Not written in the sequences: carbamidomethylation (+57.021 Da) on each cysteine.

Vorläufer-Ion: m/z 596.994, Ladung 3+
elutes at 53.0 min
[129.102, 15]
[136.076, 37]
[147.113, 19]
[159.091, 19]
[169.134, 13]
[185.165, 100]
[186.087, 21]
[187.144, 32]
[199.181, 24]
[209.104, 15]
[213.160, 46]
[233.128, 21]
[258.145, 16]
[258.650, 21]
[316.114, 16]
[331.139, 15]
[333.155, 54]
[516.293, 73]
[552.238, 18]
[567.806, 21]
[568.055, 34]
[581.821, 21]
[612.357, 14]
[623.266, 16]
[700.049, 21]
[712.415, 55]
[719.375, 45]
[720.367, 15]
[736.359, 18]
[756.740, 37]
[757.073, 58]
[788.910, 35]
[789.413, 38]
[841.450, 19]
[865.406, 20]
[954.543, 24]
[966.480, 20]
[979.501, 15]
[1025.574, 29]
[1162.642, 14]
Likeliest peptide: VLAEDVHALEPVPPFR (0.90)
Elemental formula: C83H129N21O23
Monoisotopic mass: 1787.9570 Da
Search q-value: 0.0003
Protein's organism: Psylliodes chrysocephalus
Residues whose order the peaks leave open: V1-L2, A3-V6, P11-V12, P13-R16
Assignments: a2 at 185.165; y4 at 516.293; y6 at 712.415; b2 at 213.160; y14^2+ isotope at 789.413; y14^2+ at 788.910; y9 at 1025.574; y8 at 954.543; y10^2+ at 581.821; y4^2+ at 258.650; y7 at 841.450; int(AED) at 316.114; y10 at 1162.642

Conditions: The analysed material came from Psylliodes chrysocephalus. Recorded for this sample: material: whole body, adult females (pool of 4). Digestion was done with trypsin. Spectra from Q Exactive, fragmentation method HCD.